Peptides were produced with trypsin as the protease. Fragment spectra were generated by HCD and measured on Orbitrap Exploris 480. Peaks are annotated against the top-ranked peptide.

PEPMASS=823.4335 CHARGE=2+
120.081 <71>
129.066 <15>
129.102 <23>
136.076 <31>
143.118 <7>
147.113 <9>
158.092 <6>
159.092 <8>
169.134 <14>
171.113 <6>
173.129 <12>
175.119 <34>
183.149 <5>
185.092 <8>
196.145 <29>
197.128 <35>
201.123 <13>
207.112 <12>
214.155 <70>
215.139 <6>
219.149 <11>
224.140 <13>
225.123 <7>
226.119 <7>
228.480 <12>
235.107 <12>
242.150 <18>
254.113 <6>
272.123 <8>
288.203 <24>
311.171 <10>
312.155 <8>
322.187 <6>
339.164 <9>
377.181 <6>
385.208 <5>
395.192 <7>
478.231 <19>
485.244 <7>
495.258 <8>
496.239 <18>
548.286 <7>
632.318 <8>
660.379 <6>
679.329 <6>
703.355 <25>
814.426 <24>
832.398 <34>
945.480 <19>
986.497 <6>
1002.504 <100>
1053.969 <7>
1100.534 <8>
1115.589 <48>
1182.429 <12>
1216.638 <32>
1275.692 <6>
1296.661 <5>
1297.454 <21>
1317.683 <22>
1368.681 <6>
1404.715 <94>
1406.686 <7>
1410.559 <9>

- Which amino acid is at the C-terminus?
  Arginine, i.e. R.

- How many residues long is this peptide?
  It contains 14 residues.

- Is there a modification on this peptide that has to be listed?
  Negative.

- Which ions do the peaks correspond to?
  Imm-F	120.081
Imm-Y	136.076
LG-CO internal	143.118
y1-NH3	158.092
LG internal	171.113
IS-CO internal	173.129
y1	175.119
TL-H2O internal	197.128
IS internal	201.123
a2	214.155
TL internal	215.139
b2-H2O	224.140
b2-NH3	225.123
b2	242.150
b3-H2O	311.171
b3-NH3	312.155
y2	322.187
y4	632.318
y5	703.355
parent-H2O^2+	814.426
y6	832.398
y7	945.480
y8	1002.504
y9	1115.589
y10	1216.638
y11	1317.683
y12	1404.715

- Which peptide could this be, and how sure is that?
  {"QISTTLGIEAFYFR": "99%"}